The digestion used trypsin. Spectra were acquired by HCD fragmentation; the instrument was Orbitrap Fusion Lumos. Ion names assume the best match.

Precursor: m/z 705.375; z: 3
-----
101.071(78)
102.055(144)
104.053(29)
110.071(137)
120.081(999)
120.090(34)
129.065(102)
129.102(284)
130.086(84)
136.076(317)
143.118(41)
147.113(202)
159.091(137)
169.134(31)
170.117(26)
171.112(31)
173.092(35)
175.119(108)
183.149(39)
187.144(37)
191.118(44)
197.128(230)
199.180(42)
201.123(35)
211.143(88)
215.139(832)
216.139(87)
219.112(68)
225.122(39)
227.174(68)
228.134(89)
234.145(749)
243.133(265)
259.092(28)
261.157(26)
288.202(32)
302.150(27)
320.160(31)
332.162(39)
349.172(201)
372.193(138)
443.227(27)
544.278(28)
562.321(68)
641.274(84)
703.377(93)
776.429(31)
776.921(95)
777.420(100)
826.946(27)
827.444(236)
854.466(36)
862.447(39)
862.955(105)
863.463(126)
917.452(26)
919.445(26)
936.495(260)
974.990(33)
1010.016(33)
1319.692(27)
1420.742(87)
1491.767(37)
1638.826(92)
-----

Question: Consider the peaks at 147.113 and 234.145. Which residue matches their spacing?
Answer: The gap equals 87.032 and corresponds to serine (S), which has a residue mass of 87.032.

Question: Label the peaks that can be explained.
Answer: 102.055: a1, 120.081: F immonium, 129.102: y1-H2O, 130.086: y1-NH3, 136.076: Y immonium, 147.113: y1, 173.092: internal AT, 183.149: internal PL-CO, 191.118: internal FA-CO, 199.180: internal LL-CO, 211.143: internal PL, 215.139: a2, 219.112: internal FA, 225.122: b2-H2O, 227.174: internal LL, 234.145: y2, 243.133: b2, 261.157: internal IF, 302.150: internal FAT-H2O, 320.160: internal FAT, 349.172: y3, 372.193: b3-H2O, 443.227: b4-H2O, 544.278: b5-H2O, 641.274: y5, 703.377: y12^2+, 776.921: y13^2+, 777.420: y13^2+ iso1, 827.444: y14^2+, 862.955: y15^2+, 863.463: y15^2+ iso1, 936.495: y16^2+

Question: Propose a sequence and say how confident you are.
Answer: EIFATFTRPLALLYEN[Deamidated]SK
Match confidence: confident

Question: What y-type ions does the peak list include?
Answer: y1, y2, y3, y5, y12, y13, y14, y15 and y16.

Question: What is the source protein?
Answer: Telomere-associated protein RIF1 (Rif1, Q6PR54), residues 850 to 867.